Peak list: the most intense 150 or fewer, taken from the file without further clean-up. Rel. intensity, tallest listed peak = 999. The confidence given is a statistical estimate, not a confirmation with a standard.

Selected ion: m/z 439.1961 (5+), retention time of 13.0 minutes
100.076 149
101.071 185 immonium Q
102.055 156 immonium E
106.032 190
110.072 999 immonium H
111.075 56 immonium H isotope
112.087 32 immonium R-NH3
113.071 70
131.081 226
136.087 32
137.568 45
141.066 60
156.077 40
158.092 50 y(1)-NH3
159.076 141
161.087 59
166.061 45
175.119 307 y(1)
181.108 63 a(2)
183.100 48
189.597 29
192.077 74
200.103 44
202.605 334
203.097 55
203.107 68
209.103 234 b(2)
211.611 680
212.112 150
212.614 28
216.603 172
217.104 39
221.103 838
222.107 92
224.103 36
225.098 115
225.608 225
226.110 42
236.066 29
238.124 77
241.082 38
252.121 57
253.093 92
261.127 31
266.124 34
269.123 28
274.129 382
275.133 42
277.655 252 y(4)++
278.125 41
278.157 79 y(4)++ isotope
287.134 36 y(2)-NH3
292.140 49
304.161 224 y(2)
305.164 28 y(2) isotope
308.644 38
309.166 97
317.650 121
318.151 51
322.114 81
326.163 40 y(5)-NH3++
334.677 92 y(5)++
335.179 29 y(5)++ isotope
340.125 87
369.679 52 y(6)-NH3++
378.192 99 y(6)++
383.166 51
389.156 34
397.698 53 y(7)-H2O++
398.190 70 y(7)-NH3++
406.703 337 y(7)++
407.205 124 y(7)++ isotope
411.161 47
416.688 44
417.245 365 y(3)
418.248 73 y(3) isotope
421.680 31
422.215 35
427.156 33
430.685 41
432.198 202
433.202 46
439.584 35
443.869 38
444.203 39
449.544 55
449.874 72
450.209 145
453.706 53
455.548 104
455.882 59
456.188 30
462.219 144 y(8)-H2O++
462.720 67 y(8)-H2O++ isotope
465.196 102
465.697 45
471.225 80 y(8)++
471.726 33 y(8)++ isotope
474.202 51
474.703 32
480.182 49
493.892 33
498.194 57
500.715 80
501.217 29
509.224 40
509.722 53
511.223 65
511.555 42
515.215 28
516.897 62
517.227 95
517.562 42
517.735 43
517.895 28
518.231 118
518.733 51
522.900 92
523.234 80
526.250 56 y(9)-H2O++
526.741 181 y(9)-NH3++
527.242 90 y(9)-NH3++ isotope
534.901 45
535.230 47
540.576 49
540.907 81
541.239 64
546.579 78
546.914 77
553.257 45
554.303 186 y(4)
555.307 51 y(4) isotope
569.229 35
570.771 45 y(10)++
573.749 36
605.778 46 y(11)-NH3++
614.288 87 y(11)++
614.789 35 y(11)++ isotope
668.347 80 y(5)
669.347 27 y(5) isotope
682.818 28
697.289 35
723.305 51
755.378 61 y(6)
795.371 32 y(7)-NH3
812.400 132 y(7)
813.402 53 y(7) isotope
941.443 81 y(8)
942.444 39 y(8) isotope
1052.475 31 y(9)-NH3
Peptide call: AHMGTASDH[+57.0215]SAQEGSNHLER
Reliability: 0.50
Other contenders: [+57.0215]-AHMGTASDHSAQEGSNHLER, 0.15
The site of the modification is ambiguous.
Observed mass: 2190.944 Da

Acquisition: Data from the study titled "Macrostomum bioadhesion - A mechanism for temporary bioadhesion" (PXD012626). Species of origin: Macrostomum lignano. Sample conditions: strain: DV1; material: adhesive footprints. Proteins were digested with trypsin. Instrument: Q Exactive (fragmentation by HCD).